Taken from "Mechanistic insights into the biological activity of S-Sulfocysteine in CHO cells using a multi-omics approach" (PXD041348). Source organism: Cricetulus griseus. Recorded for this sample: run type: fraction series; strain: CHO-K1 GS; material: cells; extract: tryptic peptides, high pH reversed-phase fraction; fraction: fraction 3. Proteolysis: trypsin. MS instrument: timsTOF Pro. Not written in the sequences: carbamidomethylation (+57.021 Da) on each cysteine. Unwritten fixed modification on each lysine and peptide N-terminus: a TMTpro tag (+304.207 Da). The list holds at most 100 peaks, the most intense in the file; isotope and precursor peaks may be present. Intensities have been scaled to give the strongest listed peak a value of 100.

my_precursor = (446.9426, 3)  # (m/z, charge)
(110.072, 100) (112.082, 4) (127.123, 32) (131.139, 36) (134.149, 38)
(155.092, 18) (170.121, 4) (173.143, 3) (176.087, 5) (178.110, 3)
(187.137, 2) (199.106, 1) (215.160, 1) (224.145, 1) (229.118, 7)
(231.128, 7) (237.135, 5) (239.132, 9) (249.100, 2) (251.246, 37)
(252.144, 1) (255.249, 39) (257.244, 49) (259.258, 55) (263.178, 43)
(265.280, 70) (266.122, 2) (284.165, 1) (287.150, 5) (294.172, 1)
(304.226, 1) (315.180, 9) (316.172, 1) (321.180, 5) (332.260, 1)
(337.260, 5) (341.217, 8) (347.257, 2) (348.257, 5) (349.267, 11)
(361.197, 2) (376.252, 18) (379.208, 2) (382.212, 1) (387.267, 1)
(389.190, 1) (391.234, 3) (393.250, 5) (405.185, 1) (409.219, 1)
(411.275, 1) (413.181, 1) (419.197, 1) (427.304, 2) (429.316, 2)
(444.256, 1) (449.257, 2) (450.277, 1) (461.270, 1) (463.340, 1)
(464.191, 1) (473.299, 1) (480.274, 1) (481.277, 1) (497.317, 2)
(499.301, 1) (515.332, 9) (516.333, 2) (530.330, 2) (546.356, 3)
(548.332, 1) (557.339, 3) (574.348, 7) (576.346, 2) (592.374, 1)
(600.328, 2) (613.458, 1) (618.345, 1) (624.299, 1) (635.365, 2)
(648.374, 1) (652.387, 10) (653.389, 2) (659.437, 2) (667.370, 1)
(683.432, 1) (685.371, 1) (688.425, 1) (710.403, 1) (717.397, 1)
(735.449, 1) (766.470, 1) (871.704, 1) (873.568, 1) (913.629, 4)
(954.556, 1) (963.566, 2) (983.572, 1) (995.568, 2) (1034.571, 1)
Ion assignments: 387.267 (y3 +IVR), 515.332 (y4 +Q), 652.387 (y5 +H), 963.566 (y8 +PTI), 376.252 (b1 +A), 473.299 (b2 +P), 574.348 (b3 +T), 497.317 (y4-H2O), 635.365 (y5-NH3), 348.257 (a1), 546.356 (a3), 341.217 (internal QIV), 379.208 (internal IHQ), 110.072 (immonium H), 127.123 (reporter ion), 131.139 (reporter ion), 134.149 (reporter ion), 516.333 (y4 M+1), 653.389 (y5 M+1)
Top hit: APTIHQIVR
How sure: low, 55%
Next best: none in contention
Precursor neutral mass: 1337.806 Da